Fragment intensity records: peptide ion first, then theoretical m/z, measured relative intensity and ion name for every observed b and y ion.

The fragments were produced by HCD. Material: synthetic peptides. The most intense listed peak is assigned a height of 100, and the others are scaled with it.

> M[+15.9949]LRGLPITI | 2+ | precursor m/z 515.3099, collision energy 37
mz:132.102 ab:35 y1;
mz:233.150 ab:64 y2;
mz:294.170 ab:11 b5^2;
mz:342.697 ab:24 b6^2;
mz:417.228 ab:3 b3;
mz:443.286 ab:1 y4;
mz:449.763 ab:1 b8^2;
mz:474.249 ab:5 b4;
mz:587.333 ab:100 b5;
mz:684.386 ab:4 b6;
mz:797.470 ab:44 b7;
mz:898.518 ab:7 b8

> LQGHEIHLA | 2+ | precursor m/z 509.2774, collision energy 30
mz:203.139 ab:27 y2;
mz:242.150 ab:36 b2;
mz:283.140 ab:2 b5^2;
mz:299.171 ab:7 b3;
mz:340.198 ab:19 y3;
mz:360.195 ab:9 y6^2;
mz:388.706 ab:25 y7^2;
mz:408.212 ab:100 b7^2;
mz:436.230 ab:8 b4;
mz:452.735 ab:23 y8^2;
mz:464.754 ab:28 b8^2;
mz:565.273 ab:12 b5;
mz:582.325 ab:7 y5;
mz:678.357 ab:17 b6;
mz:719.383 ab:14 y6;
mz:776.405 ab:77 y7;
mz:815.416 ab:33 b7;
mz:904.464 ab:9 y8

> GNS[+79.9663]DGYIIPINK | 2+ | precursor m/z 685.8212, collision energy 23
mz:147.113 ab:5 y1;
mz:172.072 ab:2 b2;
mz:261.156 ab:6 y2;
mz:374.240 ab:2 y3;
mz:454.097 ab:4 b4;
mz:471.293 ab:100 y4;
mz:584.377 ab:17 y5;
mz:657.310 ab:23 y11^2;
mz:697.461 ab:15 y6;
mz:787.266 ab:5 b7;
mz:900.350 ab:12 b8;
mz:917.545 ab:6 y8;
mz:1032.572 ab:4 y9

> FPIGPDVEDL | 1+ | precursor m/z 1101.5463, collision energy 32
mz:132.102 ab:8 y1;
mz:245.128 ab:97 b2;
mz:247.129 ab:10 y2;
mz:358.213 ab:19 b3;
mz:376.171 ab:9 y3;
mz:415.234 ab:55 b4;
mz:627.314 ab:65 b6;
mz:687.320 ab:90 y6;
mz:726.382 ab:40 b7;
mz:744.341 ab:100 y7;
mz:855.425 ab:40 b8;
mz:857.425 ab:21 y8;
mz:954.478 ab:74 y9;
mz:970.452 ab:49 b9